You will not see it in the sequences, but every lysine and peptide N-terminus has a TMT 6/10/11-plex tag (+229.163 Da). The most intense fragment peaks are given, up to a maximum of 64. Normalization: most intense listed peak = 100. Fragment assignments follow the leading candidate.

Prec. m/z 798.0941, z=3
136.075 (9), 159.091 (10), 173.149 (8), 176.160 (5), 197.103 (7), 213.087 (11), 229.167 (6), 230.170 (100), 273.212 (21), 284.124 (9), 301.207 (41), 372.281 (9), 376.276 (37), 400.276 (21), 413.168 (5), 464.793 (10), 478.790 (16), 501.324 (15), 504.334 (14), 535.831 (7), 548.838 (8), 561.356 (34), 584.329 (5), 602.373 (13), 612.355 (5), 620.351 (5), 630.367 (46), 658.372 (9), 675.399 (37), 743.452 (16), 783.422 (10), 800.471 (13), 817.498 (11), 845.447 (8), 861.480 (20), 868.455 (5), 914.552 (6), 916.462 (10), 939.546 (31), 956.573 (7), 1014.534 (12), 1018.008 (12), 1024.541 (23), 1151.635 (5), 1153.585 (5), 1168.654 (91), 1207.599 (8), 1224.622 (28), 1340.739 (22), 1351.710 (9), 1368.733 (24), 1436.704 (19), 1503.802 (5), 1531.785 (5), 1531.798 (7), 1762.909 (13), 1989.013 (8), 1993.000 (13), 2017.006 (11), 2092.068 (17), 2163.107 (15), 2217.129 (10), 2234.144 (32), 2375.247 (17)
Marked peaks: y1 +K 376.276, y2 +Q 504.334, y3 +G 561.356, y4 +N 675.399, y5 +W 861.480, y6 +Y 1024.541, y7 +E 1153.585, y8 +A 1224.622, y10 +PD 1436.704, y13 +LGR 1762.909, y15 +TE 1993.000, y16 +V 2092.068, b1 +A 301.207, b2 +V 400.276, b3 +T 501.324, b4 +E 630.367, b5 +L 743.452, b6 +G 800.471, b7 +R 956.573, b7^2+ 478.790, b9 +PD 1168.654, b10^2+ +A 620.351, b11 +E 1368.733, b12 +Y 1531.798, b14^2+ +WN 916.462, b16 +GQ 2017.006, y4-NH3 658.372, y8-NH3 1207.599, b4-H2O 612.355, b7-NH3 939.546, b9-NH3 1151.635, b11-NH3 1351.710, a1 273.212, a2 372.281, a4 602.373, a11 1340.739, a12 1503.802, a16 1989.013, int. PD 213.087, int. PDA 284.124, int. PDAE 413.168, Y immonium 136.075, W immonium 159.091, whole tag 230.170
Rank 1: AVTELGRPDAEYWNGQK
Conf.: very strong, 99%
Calculated monoisotopic mass: 2391.2589 Da | Bond coverage: 15 of 16 | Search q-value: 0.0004 | Neutral mass: 2391.260 Da | Order not fixed by the main ion series: P8-D9

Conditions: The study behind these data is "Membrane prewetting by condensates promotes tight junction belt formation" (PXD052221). organism=Canis lupus familiaris. Digestion of the proteins employed trypsin. Instrument used: Orbitrap Fusion Lumos.